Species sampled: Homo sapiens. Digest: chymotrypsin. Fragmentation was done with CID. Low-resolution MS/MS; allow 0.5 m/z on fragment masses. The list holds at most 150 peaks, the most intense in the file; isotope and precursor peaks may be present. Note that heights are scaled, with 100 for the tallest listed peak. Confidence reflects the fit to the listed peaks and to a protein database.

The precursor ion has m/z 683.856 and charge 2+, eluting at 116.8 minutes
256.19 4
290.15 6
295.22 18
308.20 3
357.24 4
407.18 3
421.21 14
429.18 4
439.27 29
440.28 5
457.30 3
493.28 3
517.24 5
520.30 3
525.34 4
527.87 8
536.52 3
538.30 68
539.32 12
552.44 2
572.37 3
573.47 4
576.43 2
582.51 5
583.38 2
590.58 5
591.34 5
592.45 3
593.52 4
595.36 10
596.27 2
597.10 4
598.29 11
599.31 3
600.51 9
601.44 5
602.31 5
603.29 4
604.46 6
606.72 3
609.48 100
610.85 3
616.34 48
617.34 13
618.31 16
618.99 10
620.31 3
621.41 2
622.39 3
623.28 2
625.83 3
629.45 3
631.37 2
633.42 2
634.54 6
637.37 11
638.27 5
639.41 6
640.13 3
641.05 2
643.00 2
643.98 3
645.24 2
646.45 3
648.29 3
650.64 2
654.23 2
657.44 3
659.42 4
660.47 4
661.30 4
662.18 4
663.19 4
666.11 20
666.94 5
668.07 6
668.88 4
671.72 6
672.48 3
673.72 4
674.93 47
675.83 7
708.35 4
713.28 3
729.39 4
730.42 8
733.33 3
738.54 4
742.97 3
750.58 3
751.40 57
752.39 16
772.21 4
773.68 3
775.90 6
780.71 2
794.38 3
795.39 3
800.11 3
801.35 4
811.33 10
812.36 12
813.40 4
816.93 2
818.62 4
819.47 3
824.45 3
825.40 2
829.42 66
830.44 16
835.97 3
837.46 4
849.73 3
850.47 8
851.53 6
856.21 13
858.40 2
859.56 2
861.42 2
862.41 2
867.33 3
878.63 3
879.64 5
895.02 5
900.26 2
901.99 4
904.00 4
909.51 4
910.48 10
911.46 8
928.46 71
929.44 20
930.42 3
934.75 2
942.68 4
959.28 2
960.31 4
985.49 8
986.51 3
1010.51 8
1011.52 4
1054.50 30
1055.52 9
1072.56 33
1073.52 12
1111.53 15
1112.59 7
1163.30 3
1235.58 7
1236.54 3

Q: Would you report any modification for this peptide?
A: Yes, the peptide is modified: carbamidomethylation on C5.

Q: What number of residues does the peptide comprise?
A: It contains 13 residues.

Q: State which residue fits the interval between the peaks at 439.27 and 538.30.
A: With a residue mass of 99.07, valine (V) matches the gap of 99.03.

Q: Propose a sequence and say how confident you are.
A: ALATC(cam)VNVVGSYL
ID confidence: high

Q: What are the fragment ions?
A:
ion	m/z
y2+	295.22
y4+	439.27
y5+	538.30
y6+	637.37
y7+	751.40
y8+	850.47
y9+	1010.51
y10+	1111.53
b3+	256.19
b4+	357.24
b5+	517.24
b6+	616.34
b7+	730.42
b8+	829.42
b9+	928.46
b10+	985.49
b11+	1072.56
b12+	1235.58
y4-H2O+	421.21
y5-H2O+	520.30
b6-H2O+	598.29
b8-H2O+	811.33
b8-NH3+	812.36
b9-H2O+	910.48
b11-H2O+	1054.50
precursor-H2O++	674.93
y4+ isotope	440.28
y5+ isotope	539.32
b6-H2O+ isotope	599.31
b6+ isotope	617.34
y6+ isotope	638.27
y7+ isotope	752.39
b8-NH3+ isotope	813.40
b8+ isotope	830.44
y8+ isotope	851.53
b9+ isotope	929.44
b10+ isotope	986.51
y9+ isotope	1011.52
b11+ isotope	1073.52
y10+ isotope	1112.59
b12+ isotope	1236.54

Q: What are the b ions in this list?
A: b3, b4, b5, b6, b7, b8, b9, b10, b11 and b12.